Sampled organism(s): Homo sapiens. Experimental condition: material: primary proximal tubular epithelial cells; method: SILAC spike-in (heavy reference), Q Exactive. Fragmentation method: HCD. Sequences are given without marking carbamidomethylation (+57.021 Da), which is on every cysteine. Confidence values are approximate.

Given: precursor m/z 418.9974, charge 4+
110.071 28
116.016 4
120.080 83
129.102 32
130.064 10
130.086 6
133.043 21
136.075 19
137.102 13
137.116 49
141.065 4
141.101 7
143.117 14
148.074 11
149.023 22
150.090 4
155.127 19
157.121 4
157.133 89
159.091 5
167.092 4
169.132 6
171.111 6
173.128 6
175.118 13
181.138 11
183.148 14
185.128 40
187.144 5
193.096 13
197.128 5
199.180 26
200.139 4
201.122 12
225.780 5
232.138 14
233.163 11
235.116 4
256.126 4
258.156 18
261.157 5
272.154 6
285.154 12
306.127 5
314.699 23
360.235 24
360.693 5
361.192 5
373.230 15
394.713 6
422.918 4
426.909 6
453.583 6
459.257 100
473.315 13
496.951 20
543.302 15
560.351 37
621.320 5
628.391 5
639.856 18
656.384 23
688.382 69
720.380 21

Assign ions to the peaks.
- y1 +R, 175.12
- y2 +G, 232.14
- y3 +K, 360.24
- y4 +L, 473.32
- y5 +S, 560.35
- y6 +C, 720.38
- y6++, 360.69
- y11++, 639.86
- y11+++, 426.91
- y12++ +P, 688.38
- y12+++, 459.26
- y13+++ +L, 496.95
- b2 +AL, 185.13
- a2, 157.13
- int(SL-CO), 173.13
- int(SL), 201.12
- int(FL-CO), 233.16
- int(FL), 261.16
- int(PARAF), 543.30
- int(PARAFL), 656.38
- immonium F, 120.08
- immonium C(cam), 133.04

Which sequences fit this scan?
- ALLPARAFLCSLKGR (0.99)